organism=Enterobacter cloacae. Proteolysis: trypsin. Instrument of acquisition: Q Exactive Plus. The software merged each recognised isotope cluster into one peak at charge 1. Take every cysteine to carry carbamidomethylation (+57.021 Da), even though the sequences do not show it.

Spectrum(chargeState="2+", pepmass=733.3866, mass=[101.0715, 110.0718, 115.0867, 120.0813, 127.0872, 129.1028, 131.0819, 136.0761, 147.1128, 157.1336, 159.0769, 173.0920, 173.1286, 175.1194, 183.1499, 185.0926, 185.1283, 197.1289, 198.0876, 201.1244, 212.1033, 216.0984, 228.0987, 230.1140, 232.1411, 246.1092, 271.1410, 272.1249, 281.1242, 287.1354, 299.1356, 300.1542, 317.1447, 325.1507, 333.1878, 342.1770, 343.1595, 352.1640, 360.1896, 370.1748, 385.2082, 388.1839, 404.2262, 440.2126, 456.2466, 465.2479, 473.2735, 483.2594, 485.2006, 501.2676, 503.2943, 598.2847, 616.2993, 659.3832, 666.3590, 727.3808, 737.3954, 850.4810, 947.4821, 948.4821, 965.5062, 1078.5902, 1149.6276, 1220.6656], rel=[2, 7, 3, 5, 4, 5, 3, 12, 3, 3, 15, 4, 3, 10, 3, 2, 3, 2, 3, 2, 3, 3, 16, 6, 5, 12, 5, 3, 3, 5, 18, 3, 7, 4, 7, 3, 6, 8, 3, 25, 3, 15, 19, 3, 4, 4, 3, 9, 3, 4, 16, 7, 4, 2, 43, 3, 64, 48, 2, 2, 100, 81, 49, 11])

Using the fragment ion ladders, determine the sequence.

Precursor m/z 733.3866 at 2+ works out to 1464.759 Da neutral mass.

y series | from C-terminus | start H2O + H+ (19.018):
y1 175.1194: +156.1016 = R
y2 232.1411: +57.0217 = G
y3 333.1878: +101.0467 = T
y4 404.2262: +71.0384 = A
y5 503.2943: +99.0681 = V
y6 666.3590: +163.0647 = Y
y7 737.3954: +71.0364 = A
y8 850.4810: +113.0856 = L/I
y9 965.5062: +115.0252 = D
y10 1078.5902: +113.0840 = L/I
y11 1149.6276: +71.0374 = A
y12 1220.6656: +71.0380 = A
From the last y ion to the whole peptide (MH+): 245.10 = a gap that could be M + N

b fragments, read from the N-terminus, starting with one proton (1.007):
b2 159.0769: +158.0696 = a gap that could be A + S, or G + T
b3 246.1092: +87.0323 = S
b4 317.1447: +71.0355 = A
b5 388.1839: +71.0392 = A
b6 501.2676: +113.0837 = L/I
b7 616.2993: +115.0317 = D

Reading, N- to C-terminus: [158.0696]SAALDLAYVATGR (unresolved stretches are given as masses). Any L could be I.

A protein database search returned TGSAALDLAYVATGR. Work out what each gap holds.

The gap of 158.0696 is TG, calculated 158.069.
Its calculated mass is 1464.757 Da, and the precursor gives 1464.759.

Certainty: 0.99
What each peak is: a2 131.0819 | immonium Y 136.0761 | int AL-CO 157.1336 | b2 159.0769 | int AT 173.0920 | y1 175.1194 | int AL 185.1283 | int GSA-H2O 198.0876 | int SAA-H2O 212.1033 | int GSA 216.0984 | b3-H2O 228.0987 | int SAA 230.1140 | y2 232.1411 | b3 246.1092 | int GSAA 287.1354 | b4-H2O 299.1356 | int ALD 300.1542 | b4 317.1447 | y3 333.1878 | a5 360.1896 | b5-H2O 370.1748 | b5 388.1839 | y4 404.2262 | a6 473.2735 | y9++ 483.2594 | b6 501.2676 | y5 503.2943 | b7-H2O 598.2847 | b7 616.2993 | y6 666.3590 | y7 737.3954 | y8 850.4810 | y9-NH3 948.4821 | y9 965.5062 | y10 1078.5902 | y11 1149.6276 | y12 1220.6656